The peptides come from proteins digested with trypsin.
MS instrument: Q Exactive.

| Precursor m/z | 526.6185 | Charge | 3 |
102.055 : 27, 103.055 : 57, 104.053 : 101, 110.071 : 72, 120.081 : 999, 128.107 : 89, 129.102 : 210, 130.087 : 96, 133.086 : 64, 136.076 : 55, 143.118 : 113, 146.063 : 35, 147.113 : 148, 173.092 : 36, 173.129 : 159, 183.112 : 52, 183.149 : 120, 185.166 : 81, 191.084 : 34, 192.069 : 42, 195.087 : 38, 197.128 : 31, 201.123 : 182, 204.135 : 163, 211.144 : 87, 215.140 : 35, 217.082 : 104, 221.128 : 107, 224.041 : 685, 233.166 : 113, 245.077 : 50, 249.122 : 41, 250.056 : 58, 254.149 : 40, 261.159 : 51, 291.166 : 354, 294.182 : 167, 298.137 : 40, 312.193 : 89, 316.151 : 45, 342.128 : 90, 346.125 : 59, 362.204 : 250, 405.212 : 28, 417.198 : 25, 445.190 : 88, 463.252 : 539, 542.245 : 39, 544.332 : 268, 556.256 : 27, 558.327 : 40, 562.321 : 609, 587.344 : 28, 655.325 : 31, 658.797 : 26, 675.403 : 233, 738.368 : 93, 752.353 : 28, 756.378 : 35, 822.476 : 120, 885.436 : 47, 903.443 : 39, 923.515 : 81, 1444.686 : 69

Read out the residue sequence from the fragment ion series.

Precursor m/z 526.6185 at 3+ works out to 1576.834 Da neutral mass.

y ions in order from the C-terminus, measured from water plus a proton (19.018):
y1 147.113: +128.095 = K
y2 204.135: +57.022 = G
y3 291.166: +87.031 = S
y4 362.204: +71.038 = A
y5 463.252: +101.048 = T
y6 562.321: +99.069 = V
y7 675.403: +113.082 = L/I
y8 822.476: +147.073 = F
y9 923.515: +101.039 = T
Mass difference, last y ion to MH+: 654.33 = an open gap

b series, read from the N-terminus, beginning at a proton (1.007):
b2 201.123: +200.116 = possibly L/I + S, or T + V (order not shown)
b3 316.151: +115.028 = D
b4 445.190: +129.039 = E
b5 542.245: +97.055 = P
b6 655.325: +113.080 = L/I
b7 756.378: +101.053 = T
b8 903.443: +147.065 = F

From these steps alone: <200.116>DEPLTFLVTASGK. Read L as L or I.

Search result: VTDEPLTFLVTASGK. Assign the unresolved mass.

200.116 = VT (calculated 200.116)
Total: 1576.835 Da calculated, 1576.834 Da from the precursor.

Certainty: firm, 99%
Fragment ions: 102.055 -> imm. E, 120.081 -> imm. F, 129.102 -> y1-H2O, 130.087 -> y1-NH3, 147.113 -> y1, 173.092 -> y4-NH3^2, 173.129 -> a2, 183.112 -> b2-H2O, 183.149 -> int(PL-CO), 197.128 -> int(LT-H2O), 201.123 -> b2, 204.135 -> y2, 211.144 -> int(PL), 215.140 -> int(LT), 217.082 -> int(TD), 221.128 -> int(TF-CO), 233.166 -> int(FL-CO), 245.077 -> int(DE), 249.122 -> int(TF), 261.159 -> int(FL), 291.166 -> y3, 294.182 -> int(PLT-H2O), 298.137 -> b3-H2O, 312.193 -> int(PLT), 316.151 -> b3, 342.128 -> int(DEP), 346.125 -> int(TDE), 362.204 -> y4, 417.198 -> a4, 445.190 -> b4, 463.252 -> y5, 542.245 -> b5, 558.327 -> y11-H2O^2, 562.321 -> y6, 655.325 -> b6, 675.403 -> y7, 738.368 -> b7-H2O, 756.378 -> b7, 822.476 -> y8, 885.436 -> b8-H2O, 903.443 -> b8, 923.515 -> y9